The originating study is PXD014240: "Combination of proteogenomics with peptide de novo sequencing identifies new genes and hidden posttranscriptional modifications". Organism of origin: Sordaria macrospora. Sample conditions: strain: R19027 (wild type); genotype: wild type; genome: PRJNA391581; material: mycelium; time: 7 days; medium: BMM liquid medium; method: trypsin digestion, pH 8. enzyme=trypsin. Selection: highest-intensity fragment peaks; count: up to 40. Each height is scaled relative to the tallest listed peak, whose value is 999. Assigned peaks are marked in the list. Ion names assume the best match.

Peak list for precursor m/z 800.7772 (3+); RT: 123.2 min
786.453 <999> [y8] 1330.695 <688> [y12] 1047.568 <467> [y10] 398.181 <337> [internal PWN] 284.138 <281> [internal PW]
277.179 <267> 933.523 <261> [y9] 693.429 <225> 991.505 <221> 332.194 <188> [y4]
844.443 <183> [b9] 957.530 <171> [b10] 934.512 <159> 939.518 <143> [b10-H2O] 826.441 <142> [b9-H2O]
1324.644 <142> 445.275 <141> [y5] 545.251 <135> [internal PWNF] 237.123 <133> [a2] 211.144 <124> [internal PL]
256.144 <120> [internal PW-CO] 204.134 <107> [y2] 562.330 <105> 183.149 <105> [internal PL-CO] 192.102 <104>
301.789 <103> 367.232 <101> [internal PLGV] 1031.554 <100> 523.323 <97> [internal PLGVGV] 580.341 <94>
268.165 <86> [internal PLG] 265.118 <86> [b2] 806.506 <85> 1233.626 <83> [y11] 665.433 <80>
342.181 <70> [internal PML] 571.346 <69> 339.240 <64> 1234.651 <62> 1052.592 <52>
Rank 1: YTPLGVGVGIIPWNFPMLLGAGK (firm)
Modifications: none
Precursor mass error: +0.9 ppm
Backbone bonds with an ion: 11 of 22
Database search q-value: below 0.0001
Organism: Sordaria macrospora
Precursor neutral mass: 2399.310 Da